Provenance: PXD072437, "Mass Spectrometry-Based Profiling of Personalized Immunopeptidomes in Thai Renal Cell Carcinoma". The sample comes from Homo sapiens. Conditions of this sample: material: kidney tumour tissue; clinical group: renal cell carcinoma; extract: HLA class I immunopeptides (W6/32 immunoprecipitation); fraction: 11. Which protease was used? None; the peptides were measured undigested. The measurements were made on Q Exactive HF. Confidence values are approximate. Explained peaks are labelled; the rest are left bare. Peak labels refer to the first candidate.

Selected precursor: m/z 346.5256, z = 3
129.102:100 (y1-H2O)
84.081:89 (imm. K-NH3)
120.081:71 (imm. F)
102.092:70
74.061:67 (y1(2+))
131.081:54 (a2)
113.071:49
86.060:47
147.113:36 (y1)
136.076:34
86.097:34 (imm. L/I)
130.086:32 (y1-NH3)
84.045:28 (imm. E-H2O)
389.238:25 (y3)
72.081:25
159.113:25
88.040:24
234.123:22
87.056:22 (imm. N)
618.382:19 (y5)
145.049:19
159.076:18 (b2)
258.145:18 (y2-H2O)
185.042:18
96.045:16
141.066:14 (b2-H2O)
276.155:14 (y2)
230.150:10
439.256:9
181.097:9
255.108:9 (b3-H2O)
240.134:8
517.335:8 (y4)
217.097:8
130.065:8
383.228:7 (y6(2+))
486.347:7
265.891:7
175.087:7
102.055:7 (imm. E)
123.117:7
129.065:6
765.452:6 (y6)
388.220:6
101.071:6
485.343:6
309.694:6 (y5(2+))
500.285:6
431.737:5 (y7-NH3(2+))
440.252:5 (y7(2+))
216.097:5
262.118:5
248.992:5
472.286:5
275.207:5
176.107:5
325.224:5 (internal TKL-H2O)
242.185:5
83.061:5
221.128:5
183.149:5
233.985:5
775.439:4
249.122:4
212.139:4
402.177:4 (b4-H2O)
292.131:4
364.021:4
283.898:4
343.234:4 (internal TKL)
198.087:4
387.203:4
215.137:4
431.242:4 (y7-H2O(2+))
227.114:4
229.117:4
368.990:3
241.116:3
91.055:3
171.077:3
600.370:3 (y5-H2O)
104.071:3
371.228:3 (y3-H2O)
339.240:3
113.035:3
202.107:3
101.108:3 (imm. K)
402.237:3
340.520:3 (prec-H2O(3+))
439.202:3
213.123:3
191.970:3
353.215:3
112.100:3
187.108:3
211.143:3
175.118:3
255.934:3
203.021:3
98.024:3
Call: GTNFTKLEK
Chance of being right: 0.99
PTMs: none
Formula: C46H76N12O15
Calculated mass: 1036.5553 Da
Mass error: -0.3 ppm
Explained intensity: 54%
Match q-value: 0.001
Protein: Thioredoxin domain-containing protein 9 (TXNDC9, O14530)
Position in protein: 203-211
Organism: Homo sapiens
Order not fixed by the main ion series: G1-T2